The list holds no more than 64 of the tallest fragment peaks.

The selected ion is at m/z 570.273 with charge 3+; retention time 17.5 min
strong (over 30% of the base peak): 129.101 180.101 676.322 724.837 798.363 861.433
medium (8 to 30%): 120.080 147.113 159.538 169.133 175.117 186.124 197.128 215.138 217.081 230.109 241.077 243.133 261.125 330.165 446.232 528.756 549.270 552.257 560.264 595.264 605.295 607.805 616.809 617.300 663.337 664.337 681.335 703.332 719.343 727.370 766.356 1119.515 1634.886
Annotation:
175.117 y(1)
446.232 y(4)
676.322 y(6)
861.433 y(8)
1119.515 y(10)
560.264 y(10)^2+
616.809 y(11)^2+
681.335 y(12)^2+
724.837 y(13)^2+
798.363 y(14)^2+
261.125 b(2)
703.332 b(13)^2+
607.805 y(11)-H2O^2+
766.356 y(14)-CH4SO^2+
197.128 b(2)-CH4SO
186.124 int(GK)
215.138 int(EI-CO)
217.081 int(SE)
243.133 int(EI)
330.165 int(SEI)
Proposed peptide: LM(ox)SEIEEGKTEAAER 99%
Molecular formula: C69H117N19O29S
Monoisotopic mass: 1707.7985 Da
Cleavages seen: 10 of 14
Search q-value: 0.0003
Measured neutral mass: 1707.797 Da
Residues the ladder does not order: G8-K9, T10-E11

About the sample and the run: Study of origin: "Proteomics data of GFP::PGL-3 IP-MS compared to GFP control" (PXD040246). The sample analysed here came from Caenorhabditis elegans. Peptides were produced with trypsin as the protease. Acquired on Orbitrap Exploris 480 with HCD.